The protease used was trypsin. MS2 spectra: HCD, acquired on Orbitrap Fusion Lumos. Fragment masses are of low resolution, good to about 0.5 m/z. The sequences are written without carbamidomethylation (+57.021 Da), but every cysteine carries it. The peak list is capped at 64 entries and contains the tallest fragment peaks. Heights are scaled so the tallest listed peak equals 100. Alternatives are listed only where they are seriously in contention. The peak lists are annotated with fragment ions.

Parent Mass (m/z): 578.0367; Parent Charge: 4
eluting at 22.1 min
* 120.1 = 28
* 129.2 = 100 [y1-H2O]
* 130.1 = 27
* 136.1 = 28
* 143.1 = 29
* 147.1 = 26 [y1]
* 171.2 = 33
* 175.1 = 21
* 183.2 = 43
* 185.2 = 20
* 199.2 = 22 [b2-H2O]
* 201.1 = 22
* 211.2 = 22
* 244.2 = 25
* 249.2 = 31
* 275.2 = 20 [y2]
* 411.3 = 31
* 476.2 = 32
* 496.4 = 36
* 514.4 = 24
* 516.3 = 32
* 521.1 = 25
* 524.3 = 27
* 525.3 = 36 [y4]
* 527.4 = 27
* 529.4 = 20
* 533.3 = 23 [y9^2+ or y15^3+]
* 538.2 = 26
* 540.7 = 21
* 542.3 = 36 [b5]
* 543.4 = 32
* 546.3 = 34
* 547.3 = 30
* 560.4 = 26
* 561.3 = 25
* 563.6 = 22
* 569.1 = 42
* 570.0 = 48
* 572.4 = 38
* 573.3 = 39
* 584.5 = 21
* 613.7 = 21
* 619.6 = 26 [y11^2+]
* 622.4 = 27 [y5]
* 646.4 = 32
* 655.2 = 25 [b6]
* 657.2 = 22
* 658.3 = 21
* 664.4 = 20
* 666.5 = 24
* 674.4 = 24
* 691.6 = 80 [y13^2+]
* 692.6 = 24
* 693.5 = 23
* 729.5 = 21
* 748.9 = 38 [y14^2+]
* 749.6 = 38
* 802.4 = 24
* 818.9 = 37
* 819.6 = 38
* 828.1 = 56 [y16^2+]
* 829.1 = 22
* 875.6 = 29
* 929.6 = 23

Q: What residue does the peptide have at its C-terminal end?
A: That is lysine (K).

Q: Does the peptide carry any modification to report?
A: No, none to report.

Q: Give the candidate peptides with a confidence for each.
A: ESDPILGTDGSGDDEKAPLHKK
Conf.: confident, 99%

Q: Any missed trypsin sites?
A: The number of missed sites is 2: after K16 and K21.

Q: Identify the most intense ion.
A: The ion y1-H2O accounts for m/z 129.2: the last residue (K), charge 1+ after loss of water.

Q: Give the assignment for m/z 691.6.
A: Ion: y13^2+. m/z: 691.6. Corresponds to the last 13 residues (GSGDDEKAPLHKK), charge 2+.

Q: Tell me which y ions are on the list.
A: y1, y2, y4, y5, y11, y13, y14 and y16.